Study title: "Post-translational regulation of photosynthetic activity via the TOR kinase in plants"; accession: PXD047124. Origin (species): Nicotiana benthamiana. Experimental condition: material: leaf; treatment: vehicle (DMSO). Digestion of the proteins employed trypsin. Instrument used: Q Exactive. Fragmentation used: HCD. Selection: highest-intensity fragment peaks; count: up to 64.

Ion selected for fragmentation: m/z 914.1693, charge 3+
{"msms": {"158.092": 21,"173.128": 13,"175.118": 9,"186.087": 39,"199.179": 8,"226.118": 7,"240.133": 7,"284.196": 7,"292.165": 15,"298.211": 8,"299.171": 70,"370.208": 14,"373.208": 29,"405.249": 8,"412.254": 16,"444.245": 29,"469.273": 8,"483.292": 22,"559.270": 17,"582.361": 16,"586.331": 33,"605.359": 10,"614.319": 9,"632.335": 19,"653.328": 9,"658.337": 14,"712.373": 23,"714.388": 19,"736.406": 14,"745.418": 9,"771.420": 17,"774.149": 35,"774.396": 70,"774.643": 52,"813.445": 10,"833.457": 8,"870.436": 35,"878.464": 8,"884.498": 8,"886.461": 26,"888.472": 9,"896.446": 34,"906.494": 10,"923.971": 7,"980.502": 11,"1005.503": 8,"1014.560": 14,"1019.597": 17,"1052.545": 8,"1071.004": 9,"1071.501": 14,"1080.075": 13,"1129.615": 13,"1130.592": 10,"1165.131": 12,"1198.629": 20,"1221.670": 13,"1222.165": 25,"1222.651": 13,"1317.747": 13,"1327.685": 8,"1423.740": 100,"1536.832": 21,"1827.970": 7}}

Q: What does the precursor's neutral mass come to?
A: 2739.486 Da, where the mass equals 3 times (m/z − 1.00728).

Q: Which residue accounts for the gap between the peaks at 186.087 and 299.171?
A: gap=113.084; residue=leucine or isoleucine (L/I); residue mass=113.084

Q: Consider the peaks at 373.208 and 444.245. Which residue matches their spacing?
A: For a gap of 71.037, the match is alanine (A), with residue mass 71.037.

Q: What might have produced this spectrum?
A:
#1 NAILAVMSIYKLPQGEQLLVDAPEK	confident, 99%

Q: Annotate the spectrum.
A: 373.208 -> y3; 444.245 -> y4; 559.270 -> y5; 658.337 -> y6; 771.420 -> y7; 884.498 -> y8; 1198.629 -> y11; 1423.740 -> y13; 712.373 -> y13^2+; 1536.832 -> y14; 1827.970 -> y16; 1014.560 -> y18^2+; 1080.075 -> y19^2+; 1129.615 -> y20^2+; 1165.131 -> y21^2+; 1221.670 -> y22^2+; 186.087 -> b2; 299.171 -> b3; 412.254 -> b4; 483.292 -> b5; 582.361 -> b6; 1317.747 -> b12; 158.092 -> a2; 226.118 -> internal PQ; 284.196 -> internal LAV; 292.165 -> internal YK; 298.211 -> internal AIL; 405.249 -> internal IYK; 653.328 -> internal PQGEQL; 1222.165 -> y22^2+ iso1

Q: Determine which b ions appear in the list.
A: b2, b3, b4, b5, b6 and b12.

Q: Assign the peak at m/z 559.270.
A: At m/z 559.270: y5, corresponding to the last 5 residues (DAPEK), charge 1+.

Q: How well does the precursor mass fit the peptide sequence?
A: Theoretical m/z = 914.1700, thus error = -0.7 ppm.

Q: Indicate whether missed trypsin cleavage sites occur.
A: 1, after K11.